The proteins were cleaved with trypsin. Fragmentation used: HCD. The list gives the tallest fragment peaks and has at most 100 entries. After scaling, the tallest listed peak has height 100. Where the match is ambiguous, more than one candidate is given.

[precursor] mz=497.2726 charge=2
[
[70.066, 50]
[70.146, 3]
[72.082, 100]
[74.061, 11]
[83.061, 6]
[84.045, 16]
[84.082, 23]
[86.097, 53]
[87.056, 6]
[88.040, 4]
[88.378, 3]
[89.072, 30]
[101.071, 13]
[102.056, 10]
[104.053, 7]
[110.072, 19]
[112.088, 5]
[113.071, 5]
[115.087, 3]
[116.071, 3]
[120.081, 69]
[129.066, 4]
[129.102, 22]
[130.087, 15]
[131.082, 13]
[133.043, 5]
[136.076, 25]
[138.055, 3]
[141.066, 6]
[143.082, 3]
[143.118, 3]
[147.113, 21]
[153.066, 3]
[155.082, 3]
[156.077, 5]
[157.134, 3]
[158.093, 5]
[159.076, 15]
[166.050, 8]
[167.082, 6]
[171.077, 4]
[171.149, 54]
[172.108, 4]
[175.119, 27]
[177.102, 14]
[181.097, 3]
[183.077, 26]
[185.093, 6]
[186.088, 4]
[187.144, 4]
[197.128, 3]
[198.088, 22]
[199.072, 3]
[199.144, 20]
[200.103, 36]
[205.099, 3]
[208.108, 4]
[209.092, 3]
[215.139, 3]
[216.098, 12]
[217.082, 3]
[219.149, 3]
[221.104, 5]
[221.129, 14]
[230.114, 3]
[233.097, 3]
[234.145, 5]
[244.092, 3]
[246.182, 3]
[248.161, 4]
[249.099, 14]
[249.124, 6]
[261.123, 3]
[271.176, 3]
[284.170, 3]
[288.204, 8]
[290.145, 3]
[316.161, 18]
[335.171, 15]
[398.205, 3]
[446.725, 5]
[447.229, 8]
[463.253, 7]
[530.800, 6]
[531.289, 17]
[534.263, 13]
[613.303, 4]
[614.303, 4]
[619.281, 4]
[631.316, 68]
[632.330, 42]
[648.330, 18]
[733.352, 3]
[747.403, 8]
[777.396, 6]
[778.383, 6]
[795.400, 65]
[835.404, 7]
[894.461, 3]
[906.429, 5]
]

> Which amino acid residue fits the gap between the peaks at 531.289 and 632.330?
That is a gap of 101.041, so it matches threonine (T) (residue mass 101.048).

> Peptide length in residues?
Peptide length = 9 residues.

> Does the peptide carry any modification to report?
The answer is no.

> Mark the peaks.
| m/z | ion |
|---|---|
| 147.113 | y1 +K |
| 234.145 | y2 +S |
| 463.253 | y4 +TQ |
| 648.330 | y6 +GQ |
| 795.400 | y7 +F |
| 398.205 | y7^2 |
| 894.461 | y8 +V |
| 199.144 | b2 +VV |
| 531.289 | b5 +FGQ |
| 632.330 | b6 +T |
| 129.102 | y1-H2O |
| 130.087 | y1-NH3 |
| 631.316 | y6-NH3 |
| 316.161 | y6-NH3^2 |
| 777.396 | y7-H2O |
| 778.383 | y7-NH3 |
| 171.149 | a2 |
| 158.093 | int GQ-CO |
| 177.102 | int FG-CO |
| 186.088 | int GQ |
| 205.099 | int FG |
| 230.114 | int QT |
| 72.082 | imm. V |
| 74.061 | imm. T |
| 84.045 | imm. Q-NH3 |
| 84.082 | imm. K-NH3 |
| 101.071 | imm. Q |
| 120.081 | imm. F |

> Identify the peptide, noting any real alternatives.
#1 VVFGQTQSK, probability 0.99
Likely also present: ASGFPSTNGR (2+, m/z 497.24): b2 159.076, y1 175.119, b3 216.098, y4 447.229, y5 534.263, y8 835.404